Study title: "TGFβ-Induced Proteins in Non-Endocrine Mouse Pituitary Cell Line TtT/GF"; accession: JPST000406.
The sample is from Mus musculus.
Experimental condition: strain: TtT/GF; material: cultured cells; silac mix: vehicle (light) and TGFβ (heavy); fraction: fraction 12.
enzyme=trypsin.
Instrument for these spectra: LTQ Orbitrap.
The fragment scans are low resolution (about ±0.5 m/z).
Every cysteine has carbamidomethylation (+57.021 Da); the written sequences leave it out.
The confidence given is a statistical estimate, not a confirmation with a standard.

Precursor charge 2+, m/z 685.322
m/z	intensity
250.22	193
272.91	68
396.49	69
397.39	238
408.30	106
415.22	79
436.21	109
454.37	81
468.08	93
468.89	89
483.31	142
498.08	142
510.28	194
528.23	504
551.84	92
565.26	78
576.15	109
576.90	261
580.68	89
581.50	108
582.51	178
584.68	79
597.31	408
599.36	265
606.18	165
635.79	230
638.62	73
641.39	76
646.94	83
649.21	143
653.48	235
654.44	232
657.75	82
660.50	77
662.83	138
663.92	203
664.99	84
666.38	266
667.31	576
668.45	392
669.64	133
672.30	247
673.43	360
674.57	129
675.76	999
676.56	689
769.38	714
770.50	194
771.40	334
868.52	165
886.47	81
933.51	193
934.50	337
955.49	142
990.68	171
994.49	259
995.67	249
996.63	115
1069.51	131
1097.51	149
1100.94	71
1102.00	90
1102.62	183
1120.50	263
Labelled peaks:
250.22,y2
397.39,y3
408.30,a4
436.21,b4
454.37,y4
599.36,b5
666.38,y6-H2O
771.40,y7
934.50,y8
955.49,b9-H2O
1097.51,y9
1120.50,b10
Call: GTNYYSETGFPK(+6.02)
Estimated probability: 99%
Next best: none
Explained intensity: 19%; Bond coverage: 6 of 11; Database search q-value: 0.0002; Source protein: Tetraspanin-6 (Tspan6, O70401); Observed mass: 1368.629 Da